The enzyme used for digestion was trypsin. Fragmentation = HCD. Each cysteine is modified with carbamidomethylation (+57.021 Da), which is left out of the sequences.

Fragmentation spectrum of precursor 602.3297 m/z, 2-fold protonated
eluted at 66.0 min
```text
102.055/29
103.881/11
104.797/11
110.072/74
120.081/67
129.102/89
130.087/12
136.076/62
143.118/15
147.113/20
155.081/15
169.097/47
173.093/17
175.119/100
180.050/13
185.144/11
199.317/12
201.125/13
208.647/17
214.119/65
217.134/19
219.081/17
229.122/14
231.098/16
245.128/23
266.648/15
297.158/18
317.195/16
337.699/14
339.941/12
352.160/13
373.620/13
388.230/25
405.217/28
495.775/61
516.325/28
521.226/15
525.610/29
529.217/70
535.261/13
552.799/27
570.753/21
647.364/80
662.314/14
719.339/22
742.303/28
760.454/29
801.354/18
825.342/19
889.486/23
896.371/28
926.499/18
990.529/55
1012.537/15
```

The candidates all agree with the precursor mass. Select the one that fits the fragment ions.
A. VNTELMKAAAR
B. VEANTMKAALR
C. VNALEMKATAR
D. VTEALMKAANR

A, VNTELMKAAAR. b and y ions matched: 11 for A, 3 for B, 5 for C and 3 for D.

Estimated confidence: 99%
Peaks accounted for: {"102.06": "Imm-E", "175.12": "y1", "214.12": "b2", "297.16": "b3-H2O", "317.20": "y3", "388.23": "y4", "495.78": "y9++", "516.33": "y5", "552.80": "y10++", "647.36": "y6", "760.45": "y7", "889.49": "y8", "990.53": "y9"}